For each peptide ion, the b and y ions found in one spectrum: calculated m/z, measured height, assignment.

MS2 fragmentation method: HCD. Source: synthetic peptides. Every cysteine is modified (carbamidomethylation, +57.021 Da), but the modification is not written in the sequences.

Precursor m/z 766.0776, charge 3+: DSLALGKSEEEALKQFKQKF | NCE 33
166.086	9	y1
203.066	37	b2
294.181	59	y2
316.150	85	b3
387.187	100	b4
413.235	1	y6++
422.240	12	y3
477.282	8	y7++
500.271	10	b5
533.824	5	y8++
550.335	15	y4
557.293	4	b6
569.343	6	y9++
580.278	4	b11++
633.864	4	y10++
685.388	1	b7
697.403	15	y5
736.386	1	b14++
762.906	4	y12++
772.420	4	b8
800.415	8	b15++
806.422	17	y13++
825.462	19	y6
870.470	10	y14++
898.981	46	y15++
901.463	5	b9
937.997	4	b17++
953.557	18	y7
955.523	28	y16++
991.041	22	y17++
1002.026	4	b18++
1030.505	5	b10
1047.583	3	y18++
1066.641	5	y8
1137.678	5	y9
1159.548	4	b11
1230.585	5	b12
1343.669	3	b13

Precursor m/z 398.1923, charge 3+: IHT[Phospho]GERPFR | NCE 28
175.119	32	y1
210.124	11	y3++
251.150	79	b2
288.174	25	y4++
352.696	4	y5++
381.206	100	y6++
387.668	7	b6++
419.240	50	y3
471.713	11	y7++
540.243	29	y8++
761.405	4	y6

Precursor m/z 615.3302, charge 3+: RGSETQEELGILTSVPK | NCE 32
147.113	9	y1
244.166	87	y2
301.162	2	b3
330.159	3	b6++
343.234	9	y3
379.245	1	y7++
394.680	18	b7++
430.204	20	b4
430.266	13	y4
459.202	15	b8++
464.297	1	y9++
515.744	4	b9++
531.252	19	b5
531.314	33	y5
544.254	15	b10++
600.796	6	b11++
644.398	61	y6
657.338	2	b12++
659.311	51	b6
707.862	2	b13++
757.482	16	y7
788.353	53	b7
814.503	83	y8
917.396	100	b8
927.587	22	y9
1030.480	11	b9
1056.630	7	y10
1087.501	53	b10
1185.672	5	y11
1200.585	15	b11

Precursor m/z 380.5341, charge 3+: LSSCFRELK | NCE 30
147.113	58	y1
201.123	9	b2
260.197	38	y2
389.239	1	y3
426.723	33	y6++
470.239	65	y7++
513.755	100	y8++
545.341	13	y4
692.409	50	y5
852.440	61	y6
880.398	24	b7
939.472	8	y7